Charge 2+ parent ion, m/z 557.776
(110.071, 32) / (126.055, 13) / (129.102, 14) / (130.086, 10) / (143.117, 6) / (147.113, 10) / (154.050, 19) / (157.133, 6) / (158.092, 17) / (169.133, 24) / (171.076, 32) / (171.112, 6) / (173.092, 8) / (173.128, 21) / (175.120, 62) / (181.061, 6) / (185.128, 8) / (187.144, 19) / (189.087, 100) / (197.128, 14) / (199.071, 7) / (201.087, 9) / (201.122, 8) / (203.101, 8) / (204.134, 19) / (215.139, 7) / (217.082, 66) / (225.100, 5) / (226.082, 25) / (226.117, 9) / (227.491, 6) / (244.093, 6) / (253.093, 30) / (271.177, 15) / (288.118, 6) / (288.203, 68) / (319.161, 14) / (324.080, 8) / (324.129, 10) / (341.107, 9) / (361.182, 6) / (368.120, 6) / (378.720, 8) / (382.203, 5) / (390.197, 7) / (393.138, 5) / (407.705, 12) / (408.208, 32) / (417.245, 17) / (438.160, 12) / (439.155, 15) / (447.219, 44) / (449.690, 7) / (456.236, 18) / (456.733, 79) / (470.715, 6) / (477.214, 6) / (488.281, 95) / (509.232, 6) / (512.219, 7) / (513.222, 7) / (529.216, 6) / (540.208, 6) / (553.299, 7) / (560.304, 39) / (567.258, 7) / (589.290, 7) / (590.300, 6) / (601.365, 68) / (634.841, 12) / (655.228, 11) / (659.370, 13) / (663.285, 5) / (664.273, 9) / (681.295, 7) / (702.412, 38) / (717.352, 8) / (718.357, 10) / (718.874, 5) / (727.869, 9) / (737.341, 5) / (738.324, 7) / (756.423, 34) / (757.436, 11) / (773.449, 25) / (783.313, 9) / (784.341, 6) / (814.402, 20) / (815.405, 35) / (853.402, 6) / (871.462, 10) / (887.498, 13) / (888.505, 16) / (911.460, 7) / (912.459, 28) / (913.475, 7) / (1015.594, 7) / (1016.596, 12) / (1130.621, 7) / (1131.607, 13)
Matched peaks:
  147.113 y1 +K
  204.134 y2 +G
  319.161 y3 +D
  390.197 y4 +A
  447.219 y5 +G
  560.304 y6 +L
  659.370 y7 +V
  756.423 y8 +P
  378.720 y8^2
  244.093 b2 +EN
  129.102 y1-H2O
  130.086 y1-NH3
  226.082 b2-H2O
  341.107 b3-H2O
  438.160 b4-H2O
First choice: ENDPVLGADGK
Assignment confidence: very strong
Runners-up: n/a
Modifications: none
Chemical formula: C46H75N13O19
Monoisotopic mass: 1113.5302 Da
Share of listed intensity explained: 15%
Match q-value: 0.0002
Taxon: Bos taurus
Residues whose order the peaks leave open: E1-N2

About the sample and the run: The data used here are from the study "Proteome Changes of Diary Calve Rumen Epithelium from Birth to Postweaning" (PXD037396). Sample organism: Bos taurus. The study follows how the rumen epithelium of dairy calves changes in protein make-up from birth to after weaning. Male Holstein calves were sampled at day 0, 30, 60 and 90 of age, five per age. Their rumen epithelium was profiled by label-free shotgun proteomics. The digestion used trypsin. Fragmentation by HCD; spectra measured on Q Exactive HF.